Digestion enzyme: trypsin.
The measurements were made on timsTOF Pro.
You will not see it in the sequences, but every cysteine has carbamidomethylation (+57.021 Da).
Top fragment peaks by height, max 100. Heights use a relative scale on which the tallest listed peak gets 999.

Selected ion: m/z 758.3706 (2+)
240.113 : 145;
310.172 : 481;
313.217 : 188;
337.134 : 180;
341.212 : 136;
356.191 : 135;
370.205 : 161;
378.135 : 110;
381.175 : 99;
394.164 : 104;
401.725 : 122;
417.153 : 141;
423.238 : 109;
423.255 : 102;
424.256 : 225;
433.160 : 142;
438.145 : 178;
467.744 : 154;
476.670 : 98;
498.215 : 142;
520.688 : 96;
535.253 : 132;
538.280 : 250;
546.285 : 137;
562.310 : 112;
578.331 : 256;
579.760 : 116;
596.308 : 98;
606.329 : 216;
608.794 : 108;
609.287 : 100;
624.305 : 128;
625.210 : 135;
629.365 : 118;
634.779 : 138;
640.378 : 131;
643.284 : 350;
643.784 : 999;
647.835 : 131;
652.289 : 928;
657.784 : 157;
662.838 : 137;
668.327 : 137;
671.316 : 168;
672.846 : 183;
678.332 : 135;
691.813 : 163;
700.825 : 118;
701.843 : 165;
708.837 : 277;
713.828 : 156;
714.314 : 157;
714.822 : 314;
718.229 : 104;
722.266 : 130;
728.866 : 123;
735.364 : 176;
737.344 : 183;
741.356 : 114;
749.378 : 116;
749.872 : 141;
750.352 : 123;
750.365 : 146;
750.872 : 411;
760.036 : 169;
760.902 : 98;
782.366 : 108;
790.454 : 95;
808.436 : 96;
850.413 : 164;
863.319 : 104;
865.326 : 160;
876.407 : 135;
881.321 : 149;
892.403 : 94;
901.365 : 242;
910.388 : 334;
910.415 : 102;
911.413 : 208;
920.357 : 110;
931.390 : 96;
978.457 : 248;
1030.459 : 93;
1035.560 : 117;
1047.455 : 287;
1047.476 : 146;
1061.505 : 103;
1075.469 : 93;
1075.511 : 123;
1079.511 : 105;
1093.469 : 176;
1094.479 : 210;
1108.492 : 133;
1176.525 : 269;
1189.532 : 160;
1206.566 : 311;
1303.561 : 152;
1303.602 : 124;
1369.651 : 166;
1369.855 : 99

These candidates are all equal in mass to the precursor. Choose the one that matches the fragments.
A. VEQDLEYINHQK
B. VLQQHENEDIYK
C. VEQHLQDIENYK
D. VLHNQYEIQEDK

B, VLQQHENEDIYK. Matched ions (b and y): 2 for A, 14 for B, 6 for C and 4 for D.

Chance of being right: 0.99
Peak identities: {"y2": 310.172, "y3": 423.255, "y4": 538.280, "y7": 910.415, "y8": 1047.476, "y10": 1303.602, "y10^2": 652.289, "y11^2": 708.837, "b3": 341.212, "b5": 606.329, "b6": 735.364, "b8": 978.457, "b9": 1093.469, "b10": 1206.566, "b11": 1369.651, "y7-H2O": 892.403, "y8-NH3": 1030.459, "y9-NH3^2": 579.760, "y10-H2O^2": 643.284, "y10-NH3^2": 643.784, "b9-H2O": 1075.469, "b10-NH3": 1189.532, "a3": 313.217, "prec-H2O^2": 749.378, "prec-NH3^2": 749.872, "LQQ internal": 370.205, "b9 13C": 1094.479}